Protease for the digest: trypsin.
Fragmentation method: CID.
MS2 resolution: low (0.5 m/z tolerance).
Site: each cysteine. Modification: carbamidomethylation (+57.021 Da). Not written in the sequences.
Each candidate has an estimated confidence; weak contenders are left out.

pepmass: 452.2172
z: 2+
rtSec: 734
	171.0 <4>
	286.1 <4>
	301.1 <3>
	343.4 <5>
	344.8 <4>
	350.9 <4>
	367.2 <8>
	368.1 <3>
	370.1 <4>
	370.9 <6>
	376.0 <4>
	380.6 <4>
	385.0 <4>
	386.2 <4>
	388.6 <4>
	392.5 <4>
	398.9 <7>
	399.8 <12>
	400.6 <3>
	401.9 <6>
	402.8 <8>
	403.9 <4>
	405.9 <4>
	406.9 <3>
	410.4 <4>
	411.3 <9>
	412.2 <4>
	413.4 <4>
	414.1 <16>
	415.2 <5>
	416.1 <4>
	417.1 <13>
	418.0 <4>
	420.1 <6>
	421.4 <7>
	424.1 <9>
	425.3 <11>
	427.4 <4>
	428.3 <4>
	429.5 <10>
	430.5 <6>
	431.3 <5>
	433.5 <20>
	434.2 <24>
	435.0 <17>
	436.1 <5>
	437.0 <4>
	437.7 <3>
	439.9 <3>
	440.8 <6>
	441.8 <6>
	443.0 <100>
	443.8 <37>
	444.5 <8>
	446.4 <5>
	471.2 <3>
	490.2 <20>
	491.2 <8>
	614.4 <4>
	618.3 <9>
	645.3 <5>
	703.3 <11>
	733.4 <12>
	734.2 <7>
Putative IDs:
1. GLDGAGGGGSR 99%
Modified residues: none; Molecular formula: C34H58N14O15; Theoretical neutral mass: 902.4206 Da; Mass error: -0.8 ppm; Explained intensity: 32%; Stretches of unproven order: G1-L2, G4-A5, G7-R11
Annotated peaks: 443.0 = precursor-H2O++; 490.2 = y6+; 414.1 = b5+; 733.4 = y9+; 618.3 = y8+; 491.2 = y6+ isotope; 734.2 = y9+ isotope; 286.1 = b3+; 471.2 = b6+